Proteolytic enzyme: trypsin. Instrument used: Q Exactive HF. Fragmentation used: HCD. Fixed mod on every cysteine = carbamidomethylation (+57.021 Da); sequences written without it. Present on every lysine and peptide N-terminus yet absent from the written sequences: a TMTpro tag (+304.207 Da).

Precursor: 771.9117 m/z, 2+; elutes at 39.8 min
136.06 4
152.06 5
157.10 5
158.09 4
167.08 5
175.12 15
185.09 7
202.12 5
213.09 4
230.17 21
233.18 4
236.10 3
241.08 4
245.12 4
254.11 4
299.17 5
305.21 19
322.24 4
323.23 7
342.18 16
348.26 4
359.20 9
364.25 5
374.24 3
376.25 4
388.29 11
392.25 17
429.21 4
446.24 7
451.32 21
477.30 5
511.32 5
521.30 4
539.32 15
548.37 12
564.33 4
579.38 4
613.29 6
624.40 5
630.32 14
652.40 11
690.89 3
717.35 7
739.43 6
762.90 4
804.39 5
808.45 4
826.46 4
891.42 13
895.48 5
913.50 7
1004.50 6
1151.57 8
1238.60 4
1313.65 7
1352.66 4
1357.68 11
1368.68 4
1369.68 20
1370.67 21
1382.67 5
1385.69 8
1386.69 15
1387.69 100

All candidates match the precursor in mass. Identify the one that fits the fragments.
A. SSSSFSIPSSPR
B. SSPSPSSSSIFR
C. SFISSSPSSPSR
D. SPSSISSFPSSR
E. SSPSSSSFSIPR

Best fit: C

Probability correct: 99%
Peak assignments: y1-NH3 (158.09); y1 (175.12); y2-NH3 (245.12); cleaved tag (305.21); y3-NH3 (342.18); y3 (359.20); a1 (364.25); b1 (392.25); y4-NH3 (429.21); y4 (446.24); a2 (511.32); b2-H2O (521.30); b2 (539.32); y6-NH3 (613.29); a3 (624.40); y6 (630.32); b3 (652.40); y7 (717.35); b4 (739.43); p-H2O²⁺ (762.90); y8 (804.39); b5-H2O (808.45); b5 (826.46); y9 (891.42); b6-H2O (895.48); b6 (913.50); y10 (1004.50); y11 (1151.57)